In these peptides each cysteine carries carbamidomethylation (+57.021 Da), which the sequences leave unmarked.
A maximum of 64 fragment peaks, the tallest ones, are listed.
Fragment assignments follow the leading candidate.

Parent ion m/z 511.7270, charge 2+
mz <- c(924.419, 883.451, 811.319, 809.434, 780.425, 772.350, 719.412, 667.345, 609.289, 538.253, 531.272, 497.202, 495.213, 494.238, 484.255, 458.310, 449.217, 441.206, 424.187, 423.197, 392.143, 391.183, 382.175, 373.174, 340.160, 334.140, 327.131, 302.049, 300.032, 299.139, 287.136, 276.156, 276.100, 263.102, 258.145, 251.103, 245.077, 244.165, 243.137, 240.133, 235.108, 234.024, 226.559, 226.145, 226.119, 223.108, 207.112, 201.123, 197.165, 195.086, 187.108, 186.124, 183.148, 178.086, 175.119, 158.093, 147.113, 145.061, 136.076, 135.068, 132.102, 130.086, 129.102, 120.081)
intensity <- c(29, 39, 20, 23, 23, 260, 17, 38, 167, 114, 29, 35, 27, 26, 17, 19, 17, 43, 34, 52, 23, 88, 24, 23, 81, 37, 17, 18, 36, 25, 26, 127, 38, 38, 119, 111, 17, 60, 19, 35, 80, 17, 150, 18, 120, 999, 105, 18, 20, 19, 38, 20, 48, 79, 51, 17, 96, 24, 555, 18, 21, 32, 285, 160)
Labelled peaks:
- 120.081: Imm-F
- 129.102: y1-H2O
- 130.086: y1-NH3
- 136.076: Imm-Y
- 147.113: y1
- 207.112: int. YA-CO
- 223.108: a2
- 235.108: int. YA
- 245.077: int. DE
- 251.103: b2
- 258.145: y2-H2O
- 263.102: int. FD
- 276.156: y2
- 334.140: int. AFD
- 373.174: y3-H2O
- 382.175: int. YAF
- 391.183: y3
- 392.143: int. FDE
- 497.202: int. YAFD
- 538.253: y4
- 609.289: y5
- 772.350: y6
Peptide call: SYYAFDEK (confident, 99%)
Mods: none
Monoisotopic mass: 1021.4393 Da
Error: +0.2 ppm
Explained intensity: 70%
Bond coverage: 6 of 7
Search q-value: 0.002
From protein: Peptidase M3 (CBS1_05135, A0AAE5XBJ8)
Protein's organism: Fervidobacterium changbaicum
Termini: one end was not made by the enzyme
Order not fixed by the main ion series: S1-Y2

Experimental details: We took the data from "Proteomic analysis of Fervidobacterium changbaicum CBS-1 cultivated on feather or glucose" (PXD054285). Organism(s): Fervidobacterium changbaicum. Digestion of the proteins employed trypsin. Which instrument? Orbitrap Exploris 480.